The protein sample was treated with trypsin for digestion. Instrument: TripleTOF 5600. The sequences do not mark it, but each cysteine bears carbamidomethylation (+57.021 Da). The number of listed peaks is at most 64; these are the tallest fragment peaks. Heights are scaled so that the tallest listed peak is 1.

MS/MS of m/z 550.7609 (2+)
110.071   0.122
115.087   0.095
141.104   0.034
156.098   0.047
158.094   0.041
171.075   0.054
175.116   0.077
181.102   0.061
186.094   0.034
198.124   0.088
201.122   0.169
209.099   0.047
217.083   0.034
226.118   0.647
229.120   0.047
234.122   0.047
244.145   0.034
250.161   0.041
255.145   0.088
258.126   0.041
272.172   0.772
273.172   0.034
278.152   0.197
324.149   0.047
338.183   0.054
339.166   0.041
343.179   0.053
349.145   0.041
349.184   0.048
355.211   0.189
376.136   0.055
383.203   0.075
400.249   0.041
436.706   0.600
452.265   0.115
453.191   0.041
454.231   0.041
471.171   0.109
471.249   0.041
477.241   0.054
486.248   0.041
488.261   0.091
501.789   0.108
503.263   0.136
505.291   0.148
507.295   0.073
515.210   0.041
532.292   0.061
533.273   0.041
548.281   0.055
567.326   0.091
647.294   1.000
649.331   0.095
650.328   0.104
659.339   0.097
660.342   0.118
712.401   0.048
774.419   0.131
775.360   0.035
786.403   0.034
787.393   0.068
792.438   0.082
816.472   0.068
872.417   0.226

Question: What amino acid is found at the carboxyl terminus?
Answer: It is arginine (R).

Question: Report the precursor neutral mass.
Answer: 1099.507 Da = 2 × (m/z − 1.00728).

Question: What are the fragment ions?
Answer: [(175.116, "y1"), (272.172, "y2"), (453.191, "y3"), (647.294, "y5"), (324.149, "y5++"), (775.360, "y6"), (872.417, "y7"), (436.706, "y7++"), (229.120, "b2"), (454.231, "b4"), (158.094, "y1-NH3"), (255.145, "y2-NH3"), (355.211, "y3-H3PO4"), (452.265, "y4-H3PO4"), (774.419, "y7-H3PO4"), (533.273, "b5-H2O"), (201.122, "a2"), (198.124, "int PQ-CO"), (226.118, "int PQ")]

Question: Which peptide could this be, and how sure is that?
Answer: DLPQPPT(+79.97)PR
Chance of being right: 99%